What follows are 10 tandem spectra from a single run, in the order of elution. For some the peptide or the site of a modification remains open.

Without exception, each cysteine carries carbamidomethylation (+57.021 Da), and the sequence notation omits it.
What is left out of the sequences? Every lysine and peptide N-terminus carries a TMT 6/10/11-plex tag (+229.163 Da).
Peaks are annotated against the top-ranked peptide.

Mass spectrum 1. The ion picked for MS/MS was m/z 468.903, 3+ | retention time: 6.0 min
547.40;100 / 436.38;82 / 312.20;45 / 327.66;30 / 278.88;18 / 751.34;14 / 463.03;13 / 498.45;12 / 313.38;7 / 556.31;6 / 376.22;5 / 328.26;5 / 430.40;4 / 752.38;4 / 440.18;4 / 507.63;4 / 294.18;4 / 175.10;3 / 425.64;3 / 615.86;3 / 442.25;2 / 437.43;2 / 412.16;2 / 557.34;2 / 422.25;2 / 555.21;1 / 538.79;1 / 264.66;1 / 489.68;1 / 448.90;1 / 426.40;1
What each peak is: y1 = 175.10, y2-H2O = 294.18, y2 = 312.20, y5++ or b3++ = 327.66, b5++ = 425.64, parent-H3PO4+++ = 436.38, parent-H2O+++ = 463.03, b7-H3PO4++ = 498.45, b7++ = 547.40, y4 = 555.21, b3-H3PO4 = 556.31, b3-H3PO4 isotope = 557.34, b8++ = 615.86, y6 or b4 = 751.34
Assignment: SRT(ph)PVQDHR
Conf.: 0.80
Alternative assignments: S(ph)RTPVQDHR (0.20)
These differ only in where the modification sits.

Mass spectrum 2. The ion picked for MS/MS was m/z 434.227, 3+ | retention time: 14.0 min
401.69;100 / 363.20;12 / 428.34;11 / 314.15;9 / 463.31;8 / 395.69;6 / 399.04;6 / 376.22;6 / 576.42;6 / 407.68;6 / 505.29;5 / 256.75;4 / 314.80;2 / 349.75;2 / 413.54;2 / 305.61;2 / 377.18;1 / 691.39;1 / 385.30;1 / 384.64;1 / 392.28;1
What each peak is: b3-H3PO4++ = 256.75, b4-H3PO4++ = 314.15, b4++ = 363.20, y1 = 376.22, y1 isotope = 377.18, b5++ = 399.04, parent-H3PO4+++ = 401.69, parent-H2O+++ = 428.34, b6++ = 463.31, y2 = 505.29, y3 = 576.42, y4 = 691.39
Assignment: RGS(ph)DAEK
Conf.: 0.98

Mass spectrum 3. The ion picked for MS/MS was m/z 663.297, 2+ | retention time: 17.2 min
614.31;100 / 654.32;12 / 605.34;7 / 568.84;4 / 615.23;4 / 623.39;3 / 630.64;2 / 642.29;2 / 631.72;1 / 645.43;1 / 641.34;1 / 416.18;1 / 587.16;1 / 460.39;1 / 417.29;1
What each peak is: parent-H3PO4++ = 614.31, parent-H2O++ = 654.32
Assignment: HTCS(ph)NLER
Conf.: 0.35
Alternative assignments: HT(ph)CSNLER (0.25); other (0.40)
These differ only in where the modification sits.

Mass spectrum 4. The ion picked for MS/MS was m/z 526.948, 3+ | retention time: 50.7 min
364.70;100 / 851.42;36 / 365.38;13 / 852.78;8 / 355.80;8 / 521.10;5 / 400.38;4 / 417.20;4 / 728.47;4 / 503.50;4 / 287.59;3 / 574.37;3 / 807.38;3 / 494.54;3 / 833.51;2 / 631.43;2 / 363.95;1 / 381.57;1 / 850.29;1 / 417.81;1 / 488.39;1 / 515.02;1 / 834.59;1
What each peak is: y5-H2O++ = 355.80, y5++ = 364.70, y6++ = 400.38, b6-H2O++ = 417.20, b8++ = 503.50, parent-H2O+++ = 521.10, y3 = 574.37, y4 = 631.43, y5 = 728.47, b6 = 851.42
Assignment: GQS(ph)PTAPGPTK
Conf.: 0.95

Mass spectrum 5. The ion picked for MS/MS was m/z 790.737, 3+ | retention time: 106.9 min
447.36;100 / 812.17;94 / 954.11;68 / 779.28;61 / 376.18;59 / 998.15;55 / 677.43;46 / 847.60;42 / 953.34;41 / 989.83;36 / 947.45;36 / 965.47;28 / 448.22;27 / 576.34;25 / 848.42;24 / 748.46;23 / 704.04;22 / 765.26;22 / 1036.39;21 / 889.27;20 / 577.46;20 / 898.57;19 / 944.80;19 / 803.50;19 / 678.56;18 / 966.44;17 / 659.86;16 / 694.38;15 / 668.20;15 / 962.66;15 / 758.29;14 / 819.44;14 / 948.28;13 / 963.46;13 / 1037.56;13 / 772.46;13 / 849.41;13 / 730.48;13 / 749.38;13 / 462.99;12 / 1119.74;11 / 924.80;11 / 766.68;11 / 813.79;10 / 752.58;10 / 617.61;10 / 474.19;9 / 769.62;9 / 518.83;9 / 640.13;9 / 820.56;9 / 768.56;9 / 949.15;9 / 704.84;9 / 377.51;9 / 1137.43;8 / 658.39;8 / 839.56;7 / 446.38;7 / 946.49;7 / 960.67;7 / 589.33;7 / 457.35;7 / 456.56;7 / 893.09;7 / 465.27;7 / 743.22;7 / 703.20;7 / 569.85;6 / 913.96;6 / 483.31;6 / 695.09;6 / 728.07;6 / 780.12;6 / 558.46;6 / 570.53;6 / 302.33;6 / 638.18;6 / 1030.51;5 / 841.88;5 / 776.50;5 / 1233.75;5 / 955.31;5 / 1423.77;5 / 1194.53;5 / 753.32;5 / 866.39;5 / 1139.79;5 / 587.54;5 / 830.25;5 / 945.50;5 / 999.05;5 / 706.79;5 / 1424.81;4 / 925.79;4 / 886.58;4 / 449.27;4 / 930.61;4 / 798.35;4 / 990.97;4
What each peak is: y1 = 376.18, y2 = 447.36, y2 isotope = 448.22, b3-H3PO4 = 457.35, y3 = 576.34, y10++ = 617.61, y11++ = 668.20, y4 = 677.43, y4 isotope = 678.56, y5-H2O = 730.48, y5 = 748.46, y5 isotope = 749.38, parent-H3PO4+++ = 758.29, b5 = 765.26, b6-H3PO4 = 768.56, b13++ = 776.50, b15-H3PO4++ = 798.35, y14++ = 803.50, b14++ = 812.17, y6 = 819.44, y6 isotope = 820.56, b15++ = 847.60, b6 = 866.39, y7 = 947.45, y7 isotope = 948.28, b17-H2O++ = 953.34, b17++ = 962.66, b7 = 965.47, b7 isotope = 966.44, b18++ = 998.15, b8 = 1036.39, b8 isotope = 1037.56, b9 = 1137.43, b10 = 1194.53, y10 = 1233.75, b12 = 1423.77, b12 isotope = 1424.81
Assignment: TGS(ph)PLTVATGNDQAATEAK
Conf.: 0.95

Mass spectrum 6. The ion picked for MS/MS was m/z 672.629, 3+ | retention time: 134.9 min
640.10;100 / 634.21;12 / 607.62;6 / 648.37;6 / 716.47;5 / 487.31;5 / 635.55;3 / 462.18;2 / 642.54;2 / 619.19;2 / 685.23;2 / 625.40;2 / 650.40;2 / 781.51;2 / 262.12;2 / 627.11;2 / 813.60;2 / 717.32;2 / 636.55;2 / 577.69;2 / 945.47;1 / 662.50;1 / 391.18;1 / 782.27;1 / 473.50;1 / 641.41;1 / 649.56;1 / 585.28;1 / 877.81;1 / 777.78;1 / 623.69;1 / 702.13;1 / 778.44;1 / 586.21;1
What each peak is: y4 = 462.18, parent-H3PO4+++ = 640.10, y5 = 648.37, y5 isotope = 649.56, y12++ = 716.47
Assignment: STS(ph)PPPS(ph)PEVWAESR
Conf.: 0.70
Alternative assignments: S(ph)TSPPPS(ph)PEVWAESR (0.20); ST(ph)SPPPS(ph)PEVWAESR (0.10)
These differ only in where the modification sits.

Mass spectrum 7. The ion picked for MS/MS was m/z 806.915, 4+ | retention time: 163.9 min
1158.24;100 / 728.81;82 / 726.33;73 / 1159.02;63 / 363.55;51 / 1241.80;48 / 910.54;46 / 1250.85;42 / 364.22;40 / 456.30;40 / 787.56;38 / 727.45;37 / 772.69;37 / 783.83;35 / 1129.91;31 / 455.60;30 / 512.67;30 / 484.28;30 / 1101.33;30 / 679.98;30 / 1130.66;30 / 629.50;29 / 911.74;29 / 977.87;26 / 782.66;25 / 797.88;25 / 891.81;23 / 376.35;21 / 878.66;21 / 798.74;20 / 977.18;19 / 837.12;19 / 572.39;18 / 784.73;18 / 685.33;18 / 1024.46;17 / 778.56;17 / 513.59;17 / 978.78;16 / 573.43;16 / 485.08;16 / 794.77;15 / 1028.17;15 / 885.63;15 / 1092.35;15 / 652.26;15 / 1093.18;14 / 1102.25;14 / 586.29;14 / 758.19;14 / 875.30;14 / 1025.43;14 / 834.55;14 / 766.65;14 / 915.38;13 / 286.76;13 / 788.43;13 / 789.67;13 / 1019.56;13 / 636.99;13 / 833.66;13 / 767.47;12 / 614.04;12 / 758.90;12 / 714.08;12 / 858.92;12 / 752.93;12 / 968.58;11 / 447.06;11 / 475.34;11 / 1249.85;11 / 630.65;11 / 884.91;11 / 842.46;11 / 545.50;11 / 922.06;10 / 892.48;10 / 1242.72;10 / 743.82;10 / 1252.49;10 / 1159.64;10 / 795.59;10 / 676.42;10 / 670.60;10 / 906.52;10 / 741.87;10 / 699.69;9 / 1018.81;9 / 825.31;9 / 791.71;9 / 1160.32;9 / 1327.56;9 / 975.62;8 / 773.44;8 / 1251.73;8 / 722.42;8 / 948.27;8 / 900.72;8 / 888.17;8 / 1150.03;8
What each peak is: y1 = 376.35, y2 = 475.34, y8++ = 484.28, y3 = 572.39, y4 = 629.50, y4 isotope = 630.65, b10++ = 670.60, b5-H2O = 676.42, b11++ = 714.08, y5 = 726.33, y5 isotope = 727.45, y14++ = 778.56, y7 = 910.54, y7 isotope = 911.74, b17++ = 977.18, y9 = 1024.46, y9 isotope = 1025.43, b19++ = 1101.33, b20++ = 1129.91, b21-NH3++ = 1150.03, b21++ = 1158.24, b9 = 1252.49
Assignment: GPRPGSLDY(ph)SSGEGLGLTFGGPSPGPVK
Conf.: 0.50
Alternative assignments: GPRPGSLDYSS(ph)GEGLGLTFGGPSPGPVK (0.20); GPRPGS(ph)LDYSSGEGLGLTFGGPSPGPVK (0.15); GPRPGSLDYS(ph)SGEGLGLTFGGPSPGPVK (0.10)
These differ only in where the modification sits.

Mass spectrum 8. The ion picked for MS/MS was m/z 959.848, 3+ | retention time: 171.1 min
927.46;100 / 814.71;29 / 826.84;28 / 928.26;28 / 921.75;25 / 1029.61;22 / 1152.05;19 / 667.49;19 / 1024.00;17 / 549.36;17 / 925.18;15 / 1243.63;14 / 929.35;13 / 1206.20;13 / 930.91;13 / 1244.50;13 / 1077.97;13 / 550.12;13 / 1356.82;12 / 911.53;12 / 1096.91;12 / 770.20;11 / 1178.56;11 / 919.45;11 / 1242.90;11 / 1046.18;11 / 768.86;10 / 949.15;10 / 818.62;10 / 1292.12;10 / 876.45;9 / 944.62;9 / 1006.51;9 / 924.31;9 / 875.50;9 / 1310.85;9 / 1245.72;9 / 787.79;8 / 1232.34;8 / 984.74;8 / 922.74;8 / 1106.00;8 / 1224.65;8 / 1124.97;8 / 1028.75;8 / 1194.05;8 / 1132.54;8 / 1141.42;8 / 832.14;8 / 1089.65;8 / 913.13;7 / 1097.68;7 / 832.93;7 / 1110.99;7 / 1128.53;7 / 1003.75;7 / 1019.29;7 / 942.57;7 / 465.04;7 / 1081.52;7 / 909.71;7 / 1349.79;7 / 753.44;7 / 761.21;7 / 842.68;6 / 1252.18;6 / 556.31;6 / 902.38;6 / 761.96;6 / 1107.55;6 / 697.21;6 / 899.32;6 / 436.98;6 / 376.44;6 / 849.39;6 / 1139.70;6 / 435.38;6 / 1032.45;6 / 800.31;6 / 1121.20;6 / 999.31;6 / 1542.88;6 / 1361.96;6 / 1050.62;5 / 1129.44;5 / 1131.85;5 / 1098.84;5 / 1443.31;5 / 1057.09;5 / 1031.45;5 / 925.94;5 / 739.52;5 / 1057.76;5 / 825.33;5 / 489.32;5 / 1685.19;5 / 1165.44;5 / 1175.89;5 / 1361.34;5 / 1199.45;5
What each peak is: y1 = 376.44, b7-H3PO4++ = 549.36, y4 = 667.49, b3-H2O = 739.52, b4 or y5 = 814.71, b12-H3PO4++ = 826.84, b12++ = 875.50, b13-H3PO4++ or y14-H3PO4++ = 876.45, b5-H2O = 911.53, b14-H3PO4++ = 919.45, b13++ = 925.18, parent-H3PO4+++ = 927.46, y6 = 942.57, b6 = 1028.75, y7 = 1029.61, b16-H3PO4++ = 1057.09, y18++ = 1089.65, b16++ = 1106.00, b18++ or b7-NH3 = 1178.56, b19-H2O++ = 1242.90, y9 = 1243.63, y9 isotope = 1244.50, y10 = 1356.82
Assignment: KLGGDVS(ph)PTQIDVSQFGSFK
Conf.: 0.98

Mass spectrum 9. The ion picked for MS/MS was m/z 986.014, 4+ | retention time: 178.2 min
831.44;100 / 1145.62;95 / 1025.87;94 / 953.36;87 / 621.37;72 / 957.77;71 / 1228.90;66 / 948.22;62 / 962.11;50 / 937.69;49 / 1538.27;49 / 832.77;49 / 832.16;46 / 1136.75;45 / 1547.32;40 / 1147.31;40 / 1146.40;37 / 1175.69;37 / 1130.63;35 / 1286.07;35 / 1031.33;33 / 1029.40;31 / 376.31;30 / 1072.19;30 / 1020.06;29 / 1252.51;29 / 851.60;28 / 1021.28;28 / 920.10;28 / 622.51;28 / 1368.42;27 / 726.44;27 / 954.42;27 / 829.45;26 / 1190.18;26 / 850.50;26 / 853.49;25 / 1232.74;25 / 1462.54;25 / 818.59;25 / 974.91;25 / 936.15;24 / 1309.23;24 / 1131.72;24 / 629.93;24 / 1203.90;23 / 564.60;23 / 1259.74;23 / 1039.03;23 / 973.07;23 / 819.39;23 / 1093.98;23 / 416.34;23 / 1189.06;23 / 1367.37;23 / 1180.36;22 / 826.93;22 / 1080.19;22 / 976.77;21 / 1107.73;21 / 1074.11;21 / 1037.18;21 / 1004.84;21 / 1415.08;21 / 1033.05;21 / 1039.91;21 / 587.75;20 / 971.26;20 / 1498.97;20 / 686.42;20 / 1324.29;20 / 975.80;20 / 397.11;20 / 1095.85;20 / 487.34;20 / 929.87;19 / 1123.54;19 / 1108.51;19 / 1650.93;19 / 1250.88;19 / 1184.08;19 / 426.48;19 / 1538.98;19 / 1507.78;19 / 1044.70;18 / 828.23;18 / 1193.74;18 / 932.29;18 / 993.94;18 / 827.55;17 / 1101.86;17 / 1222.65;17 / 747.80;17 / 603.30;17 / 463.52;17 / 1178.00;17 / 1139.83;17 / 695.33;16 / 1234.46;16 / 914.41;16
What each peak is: y1 = 376.31, b11-H3PO4++ or b10++ = 587.75, y4 = 621.37, y4 isotope = 622.51, b12++ = 686.42, b4 = 695.33, y14++ = 826.93, y6 = 831.44, b7-H3PO4 = 850.50, y21++ or b22++ = 1193.74, y23++ = 1286.07, b25-H2O++ = 1367.37
Assignment: RAS(ph)AGPVPGAVVIAEGLHPSLPS(ph)PTGNSTPLGTSK
Conf.: 0.20
Alternative assignments: RASAGPVPGAVVIAEGLHPS(ph)LPS(ph)PTGNSTPLGTSK (0.15); RASAGPVPGAVVIAEGLHPS(ph)LPSPTGNS(ph)TPLGTSK (0.10); RASAGPVPGAVVIAEGLHPS(ph)LPSPTGNST(ph)PLGTSK (0.10); other (0.45)
These differ only in where the modification sits.

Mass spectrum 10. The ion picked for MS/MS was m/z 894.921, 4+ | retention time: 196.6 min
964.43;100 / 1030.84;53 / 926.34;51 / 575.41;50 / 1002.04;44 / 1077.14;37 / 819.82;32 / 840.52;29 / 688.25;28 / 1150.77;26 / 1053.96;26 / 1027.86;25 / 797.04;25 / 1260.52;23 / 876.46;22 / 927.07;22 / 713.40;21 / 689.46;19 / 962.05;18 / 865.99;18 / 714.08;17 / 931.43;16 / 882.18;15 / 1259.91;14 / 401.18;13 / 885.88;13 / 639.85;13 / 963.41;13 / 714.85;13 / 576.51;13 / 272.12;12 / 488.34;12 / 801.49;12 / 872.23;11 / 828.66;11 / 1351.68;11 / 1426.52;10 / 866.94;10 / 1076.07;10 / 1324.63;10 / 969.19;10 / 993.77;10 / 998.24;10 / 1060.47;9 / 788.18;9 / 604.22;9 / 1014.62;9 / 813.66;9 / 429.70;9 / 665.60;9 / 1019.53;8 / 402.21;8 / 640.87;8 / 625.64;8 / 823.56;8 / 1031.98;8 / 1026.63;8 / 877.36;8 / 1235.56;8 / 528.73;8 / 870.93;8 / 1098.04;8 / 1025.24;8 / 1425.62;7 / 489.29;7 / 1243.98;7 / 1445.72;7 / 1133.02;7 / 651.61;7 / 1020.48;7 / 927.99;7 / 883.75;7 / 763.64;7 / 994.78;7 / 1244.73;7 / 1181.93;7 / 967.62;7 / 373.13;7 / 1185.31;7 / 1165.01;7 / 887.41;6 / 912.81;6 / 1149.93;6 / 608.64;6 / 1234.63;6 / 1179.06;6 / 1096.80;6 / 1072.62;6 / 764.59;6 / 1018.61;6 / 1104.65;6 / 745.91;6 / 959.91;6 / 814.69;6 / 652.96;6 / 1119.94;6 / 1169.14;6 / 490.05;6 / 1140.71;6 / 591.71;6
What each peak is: y2 = 272.12, y3 = 401.18, y4 = 488.34, y5 = 575.41, y5 isotope = 576.51, y6 = 688.25, y12++ or b11++ = 713.40, y13++ = 797.04, y7 = 801.49, b14++ or y22+++ = 872.23, b6 = 876.46, b6 isotope = 877.36, b7 = 963.41, b17-H3PO4++ or y18-H3PO4++ = 1027.86, y27+++ = 1053.96, b18-H3PO4++ = 1076.07, b20++ = 1259.91, b10-H2O = 1260.52
Assignment: STEESLSEDAFTESELS(ph)PIREELLSSEPR
Conf.: 0.80
Alternative assignments: STEESLSEDAFTES(ph)ELSPIREELLSSEPR (0.10); STEESLSEDAFT(ph)ESELSPIREELLSSEPR (0.05)
These differ only in where the modification sits.

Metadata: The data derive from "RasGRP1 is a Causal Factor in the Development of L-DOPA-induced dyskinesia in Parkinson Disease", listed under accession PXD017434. Taxonomy: Mus musculus. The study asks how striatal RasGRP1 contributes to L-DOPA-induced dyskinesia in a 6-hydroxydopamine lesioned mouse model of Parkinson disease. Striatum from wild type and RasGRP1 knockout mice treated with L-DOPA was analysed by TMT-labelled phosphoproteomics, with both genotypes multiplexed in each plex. Conditions of this sample: material: striatum; treatment: L-DOPA; extract: phosphopeptide enrichment (Fe-NTA). Peptides were produced with trypsin as the protease. Acquired on Orbitrap Fusion with CID. Fragment tolerance: 0.5 m/z.